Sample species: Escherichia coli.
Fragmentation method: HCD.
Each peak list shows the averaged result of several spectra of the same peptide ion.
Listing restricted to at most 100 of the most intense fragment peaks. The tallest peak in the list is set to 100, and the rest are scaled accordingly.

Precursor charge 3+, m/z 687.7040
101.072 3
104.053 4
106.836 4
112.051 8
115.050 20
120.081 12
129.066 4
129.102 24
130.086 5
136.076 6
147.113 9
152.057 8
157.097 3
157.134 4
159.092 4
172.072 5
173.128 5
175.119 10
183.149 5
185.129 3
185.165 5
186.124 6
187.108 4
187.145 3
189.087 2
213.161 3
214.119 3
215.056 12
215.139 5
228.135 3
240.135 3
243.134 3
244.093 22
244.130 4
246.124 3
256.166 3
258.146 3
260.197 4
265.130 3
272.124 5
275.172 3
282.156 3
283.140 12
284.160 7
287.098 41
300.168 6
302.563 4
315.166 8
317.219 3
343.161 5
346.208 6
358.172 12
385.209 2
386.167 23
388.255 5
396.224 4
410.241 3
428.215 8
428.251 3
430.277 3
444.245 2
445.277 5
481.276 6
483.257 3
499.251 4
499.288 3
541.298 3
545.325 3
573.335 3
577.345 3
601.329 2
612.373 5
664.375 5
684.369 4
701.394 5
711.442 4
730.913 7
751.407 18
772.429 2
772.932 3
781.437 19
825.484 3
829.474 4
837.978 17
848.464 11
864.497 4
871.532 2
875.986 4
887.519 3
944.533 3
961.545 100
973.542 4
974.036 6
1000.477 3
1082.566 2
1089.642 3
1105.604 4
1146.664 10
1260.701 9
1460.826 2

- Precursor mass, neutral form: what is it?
  2060.090 Da; that is (m/z − 1.00728) times 3.

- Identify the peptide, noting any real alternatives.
  * AGD[+43.9898]VITSLNGKPISSFAALR 99%

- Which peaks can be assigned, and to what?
  a(2) = 101.072, imm(F) = 120.081, b(2) = 129.066, y(1) = 175.119, int AAL = 256.166, int NGK = 300.168, int SLN = 315.166, int PISS = 385.209, y(4) = 430.277, y(9)++ = 481.276, y(10)++ = 545.325, y(5) = 577.345, y(6) = 664.375, y(14)++ = 730.913, y(7) = 751.407, y(15)-H2O++ = 772.429, y(15)-NH3++ = 772.932, y(15)++ = 781.437, y(16)-NH3++ = 829.474, y(16)++ = 837.978, y(8) = 864.497, y(17)++ = 887.519, y(9) = 961.545, y(10) = 1089.642, y(11) = 1146.664, y(12) = 1260.701, y(14) = 1460.826

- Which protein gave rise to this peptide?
  Periplasmic serine endoprotease DegP (degP, P0C0V0), residues 332 to 351.

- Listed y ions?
  y1, y4, y5, y6, y7, y8, y9, y10, y11, y12, y14, y15, y16 and y17.

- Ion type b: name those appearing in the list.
  b2.

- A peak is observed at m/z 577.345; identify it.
  The signal at m/z 577.345 is annotated y(5): the last 5 residues (FAALR), charge 1+.